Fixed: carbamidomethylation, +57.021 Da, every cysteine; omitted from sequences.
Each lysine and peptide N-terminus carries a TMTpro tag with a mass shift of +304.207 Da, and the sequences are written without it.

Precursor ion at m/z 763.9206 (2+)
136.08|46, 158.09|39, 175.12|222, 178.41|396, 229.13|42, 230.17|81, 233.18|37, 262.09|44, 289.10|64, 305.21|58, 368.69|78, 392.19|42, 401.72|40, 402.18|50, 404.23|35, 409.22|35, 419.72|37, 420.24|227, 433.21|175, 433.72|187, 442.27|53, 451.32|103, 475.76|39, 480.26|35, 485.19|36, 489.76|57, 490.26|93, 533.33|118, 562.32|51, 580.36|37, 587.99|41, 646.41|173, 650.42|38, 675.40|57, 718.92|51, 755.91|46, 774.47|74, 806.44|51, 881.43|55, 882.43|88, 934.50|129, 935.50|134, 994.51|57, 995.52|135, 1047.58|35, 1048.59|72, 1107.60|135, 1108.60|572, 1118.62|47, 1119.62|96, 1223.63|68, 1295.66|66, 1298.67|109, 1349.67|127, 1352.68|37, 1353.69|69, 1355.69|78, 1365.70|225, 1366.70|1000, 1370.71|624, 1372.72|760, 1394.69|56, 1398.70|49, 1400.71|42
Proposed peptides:
1) DIICQIAYAR: 99%
Modifications: only the fixed ones | Theoretical neutral mass: 1525.8247 Da | Precursor error: +1.2 ppm | Backbone bonds with an ion: 8 of 9 | Source protein: Large ribosomal subunit protein uL18 (RPL5, P46777) | Neutral mass: 1525.827 Da
Labelled peaks:
136.08|46 <immonium Y>, 158.09|39 <y1-NH3>, 175.12|222 <y1>, 178.41|396 <n/a>, 229.13|42 <y2-NH3>, 230.17|81 <n/a>, 233.18|37 <n/a>, 262.09|44 <n/a>, 289.10|64 <n/a>, 305.21|58 <intact tag>, 368.69|78 <n/a>, 392.19|42 <y3-NH3>, 401.72|40 <n/a>, 402.18|50 <n/a>, 404.23|35 <n/a>, 409.22|35 <y3>, 419.72|37 <n/a>, 420.24|227 <b1>, 433.21|175 <n/a>, 433.72|187 <n/a>, 442.27|53 <n/a>, 451.32|103 <n/a>, 475.76|39 <n/a>, 480.26|35 <y4>, 485.19|36 <n/a>, 489.76|57 <n/a>, 490.26|93 <n/a>, 533.33|118 <b2>, 562.32|51 <n/a>, 580.36|37 <n/a>, 587.99|41 <n/a>, 646.41|173 <b3>, 650.42|38 <n/a>, 675.40|57 <n/a>, 718.92|51 <n/a>, 755.91|46 <n/a>, 774.47|74 <n/a>, 806.44|51 <b4>, 881.43|55 <y7>, 882.43|88 <n/a>, 934.50|129 <b5>, 935.50|134 <b5 iso1>, 994.51|57 <y8>, 995.52|135 <n/a>, 1047.58|35 <b6>, 1048.59|72 <n/a>, 1107.60|135 <y9>, 1108.60|572 <n/a>, 1118.62|47 <b7>, 1119.62|96 <n/a>, 1223.63|68 <n/a>, 1295.66|66 <n/a>, 1298.67|109 <n/a>, 1349.67|127 <n/a>, 1352.68|37 <n/a>, 1353.69|69 <n/a>, 1355.69|78 <n/a>, 1365.70|225 <n/a>, 1366.70|1000 <n/a>, 1370.71|624 <n/a>, 1372.72|760 <n/a>, 1394.69|56 <n/a>, 1398.70|49 <n/a>, 1400.71|42 <n/a>

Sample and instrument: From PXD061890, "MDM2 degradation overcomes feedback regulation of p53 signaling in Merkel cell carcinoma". Sample species: Homo sapiens. The proteins were cleaved with trypsin. Instrument and fragmentation method: Orbitrap Fusion Lumos, HCD.